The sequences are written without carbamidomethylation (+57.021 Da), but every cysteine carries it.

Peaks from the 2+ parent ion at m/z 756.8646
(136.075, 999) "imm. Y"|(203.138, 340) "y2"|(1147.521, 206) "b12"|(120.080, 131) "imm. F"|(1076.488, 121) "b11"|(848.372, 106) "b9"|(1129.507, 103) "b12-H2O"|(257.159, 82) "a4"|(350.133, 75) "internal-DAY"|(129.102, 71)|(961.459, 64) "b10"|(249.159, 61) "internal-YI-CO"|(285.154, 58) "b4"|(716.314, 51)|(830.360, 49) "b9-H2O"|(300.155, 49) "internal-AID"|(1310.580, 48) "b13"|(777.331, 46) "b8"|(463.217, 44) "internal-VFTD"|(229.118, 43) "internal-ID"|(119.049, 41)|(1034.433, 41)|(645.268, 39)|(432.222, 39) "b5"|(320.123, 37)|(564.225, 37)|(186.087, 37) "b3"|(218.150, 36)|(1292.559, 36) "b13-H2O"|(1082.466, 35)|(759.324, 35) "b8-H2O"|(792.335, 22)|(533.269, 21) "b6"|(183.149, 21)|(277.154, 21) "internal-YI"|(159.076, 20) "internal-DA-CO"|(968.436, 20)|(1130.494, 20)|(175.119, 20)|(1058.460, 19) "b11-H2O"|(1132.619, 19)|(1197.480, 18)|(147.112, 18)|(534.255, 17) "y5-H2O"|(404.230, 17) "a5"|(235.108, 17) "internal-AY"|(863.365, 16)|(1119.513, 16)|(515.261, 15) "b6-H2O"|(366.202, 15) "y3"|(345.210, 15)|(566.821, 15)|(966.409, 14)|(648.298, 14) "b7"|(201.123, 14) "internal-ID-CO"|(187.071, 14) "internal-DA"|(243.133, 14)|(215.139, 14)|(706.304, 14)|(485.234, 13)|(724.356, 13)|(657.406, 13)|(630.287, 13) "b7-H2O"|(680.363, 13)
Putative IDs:
* AGGVFTDEAIDAYIA, 99%
Mods: none; Molecular formula: C68H101N15O24; Monoisotopic mass: 1511.7144 Da; Mass error: +0.2 ppm; Intensity explained: 81%; Cleavages seen: 11 of 14; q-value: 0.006; Protein match: Glutamine synthetase (glnA, P0A9C7); Residues: 431-445; Taxon: Escherichia coli; Measured neutral mass: 1511.715 Da; Termini: one end was not made by the enzyme; Order taken from the database: A1-G3, I14-A15

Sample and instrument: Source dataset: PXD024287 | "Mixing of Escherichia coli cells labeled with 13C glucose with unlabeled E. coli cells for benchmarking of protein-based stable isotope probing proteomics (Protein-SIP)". Species: Escherichia coli. Experimental condition: strain: K-12; material: cell pellet; medium: M9 minimal medium with glucose. Enzyme: trypsin. The measurements used Q Exactive Plus as the mass spectrometer and HCD for fragmentation.